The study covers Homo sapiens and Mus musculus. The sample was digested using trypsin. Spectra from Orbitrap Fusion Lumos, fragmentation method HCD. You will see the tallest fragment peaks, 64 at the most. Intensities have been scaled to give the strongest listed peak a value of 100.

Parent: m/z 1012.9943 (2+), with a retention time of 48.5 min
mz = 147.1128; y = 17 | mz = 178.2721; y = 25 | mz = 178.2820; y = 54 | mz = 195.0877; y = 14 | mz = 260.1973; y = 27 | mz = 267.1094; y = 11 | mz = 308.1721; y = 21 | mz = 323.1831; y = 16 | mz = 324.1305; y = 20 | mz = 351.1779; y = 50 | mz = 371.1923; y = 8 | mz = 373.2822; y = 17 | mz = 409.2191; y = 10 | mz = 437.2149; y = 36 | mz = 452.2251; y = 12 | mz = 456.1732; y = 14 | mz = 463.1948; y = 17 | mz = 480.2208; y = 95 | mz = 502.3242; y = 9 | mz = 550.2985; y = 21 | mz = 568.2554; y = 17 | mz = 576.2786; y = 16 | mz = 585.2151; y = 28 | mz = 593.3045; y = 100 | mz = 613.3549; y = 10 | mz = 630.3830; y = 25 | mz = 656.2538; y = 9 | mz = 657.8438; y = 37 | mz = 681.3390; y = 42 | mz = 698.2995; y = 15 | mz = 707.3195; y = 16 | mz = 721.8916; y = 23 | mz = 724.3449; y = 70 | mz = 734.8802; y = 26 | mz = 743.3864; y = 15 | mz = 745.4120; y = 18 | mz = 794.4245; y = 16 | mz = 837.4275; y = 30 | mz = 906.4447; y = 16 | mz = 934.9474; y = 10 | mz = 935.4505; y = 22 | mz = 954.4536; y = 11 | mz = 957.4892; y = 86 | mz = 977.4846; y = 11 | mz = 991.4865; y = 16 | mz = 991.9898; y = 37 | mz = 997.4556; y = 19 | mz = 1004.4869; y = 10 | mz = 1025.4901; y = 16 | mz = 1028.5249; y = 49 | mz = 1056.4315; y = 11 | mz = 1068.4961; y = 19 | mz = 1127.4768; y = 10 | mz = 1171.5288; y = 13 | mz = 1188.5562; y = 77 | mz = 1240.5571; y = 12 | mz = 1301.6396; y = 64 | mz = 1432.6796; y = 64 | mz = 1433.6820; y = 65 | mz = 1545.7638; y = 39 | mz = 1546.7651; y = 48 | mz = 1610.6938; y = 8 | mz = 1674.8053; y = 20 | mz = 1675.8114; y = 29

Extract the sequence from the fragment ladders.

The precursor ion at m/z 1012.9943 carries charge 2+, so its neutral mass is 2023.974 Da.

y-ion ladder, read starting at the C-terminus, from H2O plus a proton (19.018):
y1 147.1128: +128.0950 = K
y2 260.1973: +113.0845 = L/I
y3 373.2822: +113.0849 = L/I
y4 502.3242: +129.0420 = E
y5 630.3830: +128.0588 = Q
y6 745.4120: +115.0290 = D
y8 957.4892: +212.0772 = maybe D + P; order not shown
y9 1028.5249: +71.0357 = A
y10 1188.5562: +160.0313 = C(+57.02)
y11 1301.6396: +113.0834 = L/I
y12 1432.6796: +131.0400 = M
y13 1545.7638: +113.0842 = L/I
y14 1674.8053: +129.0415 = E
MH+ minus the last y ion: 350.18 = an unread stretch

b series, N-terminal end first, starting from the mass of a proton (1.007):
b? 351.1779: +350.1706 = an unread stretch
b? 480.2208: +129.0429 = E
b? 593.3045: +113.0837 = L/I
b? 724.3449: +131.0404 = M
b? 837.4275: +113.0826 = L/I
b? 997.4556: +160.0281 = C(+57.02)
b? 1068.4961: +71.0405 = A

Combined: <gap 350.1706>ELMLC[Carbamidomethyl]A<gap 212.0772>DQELLK. These steps give only the mass of each gap. L stands for leucine or isoleucine, which have the same mass.

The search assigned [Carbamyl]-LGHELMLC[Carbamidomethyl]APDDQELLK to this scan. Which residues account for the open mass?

[Carbamyl]-LGH accounts for the 350.1706 gap (calc. 350.170).
PD accounts for the 212.0772 gap (calc. 212.080).
The peptide's calculated mass is 2023.971 Da.

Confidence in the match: 90%
Labelled peaks: y1 = 147.1128; internal-GH = 195.0877; y2 = 260.1973; internal-HE = 267.1094; a3 = 323.1831; internal-GHE = 324.1305; b3 = 351.1779; internal-QEL = 371.1923; y3 = 373.2822; internal-GHEL = 437.2149; a4 = 452.2251; internal-PDDQ = 456.1732; b4 = 480.2208; y4 = 502.3242; internal-PDDQE = 585.2151; b5 = 593.3045; y5-NH3 = 613.3549; y5 = 630.3830; b12(2+) = 698.2995; b6 = 724.3449; y6 = 745.4120; b7 = 837.4275; y15(2+) = 906.4447; y16(2+) = 934.9474; y16(2+) isotope = 935.4505; y8 = 957.4892; b8 = 997.4556; p-NH3(2+) = 1004.4869; y9 = 1028.5249; b9 = 1068.4961; y10-NH3 = 1171.5288; y10 = 1188.5562; y11 = 1301.6396; y12 = 1432.6796; y12 isotope = 1433.6820; y13 = 1545.7638; y13 isotope = 1546.7651; y14 = 1674.8053; y14 isotope = 1675.8114